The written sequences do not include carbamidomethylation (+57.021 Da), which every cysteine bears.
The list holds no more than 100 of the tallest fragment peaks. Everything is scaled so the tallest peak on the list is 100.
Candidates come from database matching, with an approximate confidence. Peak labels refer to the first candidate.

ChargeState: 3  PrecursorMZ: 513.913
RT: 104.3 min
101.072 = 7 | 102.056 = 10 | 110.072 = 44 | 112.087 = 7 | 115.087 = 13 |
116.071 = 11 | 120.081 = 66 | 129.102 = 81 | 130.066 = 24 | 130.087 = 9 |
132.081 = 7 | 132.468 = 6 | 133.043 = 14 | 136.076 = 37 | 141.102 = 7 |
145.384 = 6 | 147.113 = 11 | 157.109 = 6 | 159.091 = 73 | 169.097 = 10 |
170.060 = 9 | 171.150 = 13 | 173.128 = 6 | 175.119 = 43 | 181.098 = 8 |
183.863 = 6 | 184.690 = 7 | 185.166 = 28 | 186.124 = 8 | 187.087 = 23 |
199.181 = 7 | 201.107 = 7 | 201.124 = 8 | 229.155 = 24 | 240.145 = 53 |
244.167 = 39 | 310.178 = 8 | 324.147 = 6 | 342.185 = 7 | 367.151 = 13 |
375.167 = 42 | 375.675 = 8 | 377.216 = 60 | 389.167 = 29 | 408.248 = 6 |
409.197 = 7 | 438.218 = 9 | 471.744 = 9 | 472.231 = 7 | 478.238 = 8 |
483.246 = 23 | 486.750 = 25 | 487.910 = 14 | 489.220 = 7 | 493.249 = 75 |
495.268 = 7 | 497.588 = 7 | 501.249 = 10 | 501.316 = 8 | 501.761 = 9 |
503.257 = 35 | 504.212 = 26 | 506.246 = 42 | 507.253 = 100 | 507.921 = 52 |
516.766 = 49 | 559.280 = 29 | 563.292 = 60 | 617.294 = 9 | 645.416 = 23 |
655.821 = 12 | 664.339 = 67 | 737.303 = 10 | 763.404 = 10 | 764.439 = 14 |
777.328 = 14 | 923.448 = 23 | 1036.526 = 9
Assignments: 175.119 y1, 377.216 y3, 563.292 y4, 664.339 y5, 763.404 y6, 923.448 y7, 1036.526 y8, 655.821 y10 2+, 367.151 b2, 504.212 b3, 617.294 b4, 777.328 b5, 389.167 b5 2+, 489.220 b7 2+, 157.109 y1-H2O, 110.072 Imm-H, 112.087 Imm-R-NH3, 133.043 Imm-C(cam), 159.091 Imm-W
Likeliest peptide: (+43.01)-WHHICVTWTTR
Confidence: 80%
Next best: none of these (confidence 20%)

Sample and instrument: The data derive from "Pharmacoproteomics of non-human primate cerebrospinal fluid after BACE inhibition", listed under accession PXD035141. The sample derives from Macaca mulatta. Conditions of this sample: material: cerebrospinal fluid. Digest: trypsin. Data were collected with HCD fragmentation on Q Exactive.